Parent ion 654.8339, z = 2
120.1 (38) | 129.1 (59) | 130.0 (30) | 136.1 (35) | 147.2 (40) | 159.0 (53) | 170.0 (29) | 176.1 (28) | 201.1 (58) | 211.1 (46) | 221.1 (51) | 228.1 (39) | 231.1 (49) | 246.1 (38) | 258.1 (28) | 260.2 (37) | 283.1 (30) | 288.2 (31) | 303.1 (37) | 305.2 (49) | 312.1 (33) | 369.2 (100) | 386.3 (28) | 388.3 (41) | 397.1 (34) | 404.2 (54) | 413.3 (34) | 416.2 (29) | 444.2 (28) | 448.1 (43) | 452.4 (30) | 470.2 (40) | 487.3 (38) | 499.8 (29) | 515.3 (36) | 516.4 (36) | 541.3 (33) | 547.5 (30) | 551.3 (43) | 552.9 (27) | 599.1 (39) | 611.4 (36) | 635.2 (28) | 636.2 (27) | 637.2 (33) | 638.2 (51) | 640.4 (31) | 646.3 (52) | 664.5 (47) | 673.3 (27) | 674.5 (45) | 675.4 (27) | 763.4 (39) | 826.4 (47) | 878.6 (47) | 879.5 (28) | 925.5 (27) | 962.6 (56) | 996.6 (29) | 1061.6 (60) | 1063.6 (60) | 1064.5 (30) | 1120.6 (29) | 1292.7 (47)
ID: MNGQDVLFVGTK
Reliability: 99%
Could also be: none in contention
Mods: none
Chemical formula: C57H93N15O18S
Calculated mass: 1307.6544 Da
Precursor error: -0.9 ppm
Intensity explained: 29%
From protein: Small ribosomal subunit protein uS2 (rpsB, B8I6D2)
Order not shown by the fragments: M1-N2
Assignments: 120.1 imm(F) | 129.1 y(1)-H2O | 147.2 y(1) | 228.1 b(2)-H2O | 246.1 b(2) | 303.1 b(3) | 305.2 y(3) | 386.3 y(4)-H2O | 404.2 y(4) | 551.3 y(5) | 664.5 y(6) | 763.4 y(7) | 878.6 y(8) | 879.5 y(8) 13C | 1061.6 b(10) | 1063.6 y(10) | 1064.5 y(10) 13C

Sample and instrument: A four-species synthetic wetland community (cellulolytic fermenter, sulfate reducer, hydrogenotrophic and acetoclastic methanogens) was grown on cellulose for 7 days, with or without daily sulfate addition, to study cross-feeding and the response to sulfate intrusion. Conditions of this sample: organism: Ruminiclostridium cellulolyticum + Desulfovibrio vulgaris + Methanospirillum hungatei + Methanosaeta concilii; strain: H10 + Hildenborough + JF-1 + GP6; material: cells (quad-culture cell pellet); medium: modified VM medium with 10 g/L cellulose. The proteins were cleaved with trypsin. The mass spectrometer used was LTQ Orbitrap Elite, with HCD as the fragmentation method. Expect fragment mass errors of up to 0.5 m/z.